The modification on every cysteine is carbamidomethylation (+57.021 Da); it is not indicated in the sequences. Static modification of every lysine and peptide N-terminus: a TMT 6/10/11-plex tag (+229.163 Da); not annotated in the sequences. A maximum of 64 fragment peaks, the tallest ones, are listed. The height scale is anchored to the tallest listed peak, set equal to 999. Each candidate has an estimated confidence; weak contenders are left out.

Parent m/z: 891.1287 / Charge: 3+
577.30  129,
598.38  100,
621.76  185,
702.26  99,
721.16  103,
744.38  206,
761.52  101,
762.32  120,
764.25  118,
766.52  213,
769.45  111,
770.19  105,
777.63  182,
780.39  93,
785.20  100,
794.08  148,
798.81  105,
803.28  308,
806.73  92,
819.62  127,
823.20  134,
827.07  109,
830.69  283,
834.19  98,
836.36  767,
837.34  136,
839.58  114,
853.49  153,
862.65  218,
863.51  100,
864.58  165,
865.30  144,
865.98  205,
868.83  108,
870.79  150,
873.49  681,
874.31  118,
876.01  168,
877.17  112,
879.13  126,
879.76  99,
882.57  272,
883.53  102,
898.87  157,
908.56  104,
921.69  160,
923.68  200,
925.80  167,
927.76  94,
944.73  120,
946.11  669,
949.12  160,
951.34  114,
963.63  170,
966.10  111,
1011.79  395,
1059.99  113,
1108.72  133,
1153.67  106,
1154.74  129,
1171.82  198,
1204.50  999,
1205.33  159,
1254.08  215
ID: VELLGETSIAECLTYLDNGVVF 60%
Measured neutral mass: 2670.364 Da
Matched peaks:
577.30  129 none,
598.38  100 none,
621.76  185 none,
702.26  99 none,
721.16  103 none,
744.38  206 none,
761.52  101 none,
762.32  120 none,
764.25  118 none,
766.52  213 b12++,
769.45  111 none,
770.19  105 none,
777.63  182 none,
780.39  93 none,
785.20  100 none,
794.08  148 none,
798.81  105 none,
803.28  308 none,
806.73  92 none,
819.62  127 none,
823.20  134 b13++,
827.07  109 none,
830.69  283 none,
834.19  98 none,
836.36  767 none,
837.34  136 none,
839.58  114 none,
853.49  153 none,
862.65  218 none,
863.51  100 none,
864.58  165 none,
865.30  144 none,
865.98  205 none,
868.83  108 none,
870.79  150 none,
873.49  681 b14++,
874.31  118 none,
876.01  168 none,
877.17  112 none,
879.13  126 none,
879.76  99 none,
882.57  272 none,
883.53  102 none,
898.87  157 none,
908.56  104 none,
921.69  160 none,
923.68  200 none,
925.80  167 none,
927.76  94 none,
944.73  120 none,
946.11  669 b15-H2O++,
949.12  160 none,
951.34  114 none,
963.63  170 none,
966.10  111 none,
1011.79  395 b16++,
1059.99  113 none,
1108.72  133 none,
1153.67  106 b9-H2O,
1154.74  129 b19++,
1171.82  198 b9,
1204.50  999 b20++,
1205.33  159 none,
1254.08  215 none

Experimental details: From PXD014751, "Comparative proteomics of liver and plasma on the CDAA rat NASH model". Biological source: Rattus norvegicus. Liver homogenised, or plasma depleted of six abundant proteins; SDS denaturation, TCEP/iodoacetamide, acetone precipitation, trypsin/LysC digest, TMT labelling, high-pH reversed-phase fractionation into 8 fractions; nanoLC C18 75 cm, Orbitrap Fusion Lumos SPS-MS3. The protease here was trypsin. Spectra from Orbitrap Fusion Lumos, fragmentation method CID. Expect fragment mass errors of up to 0.5 m/z.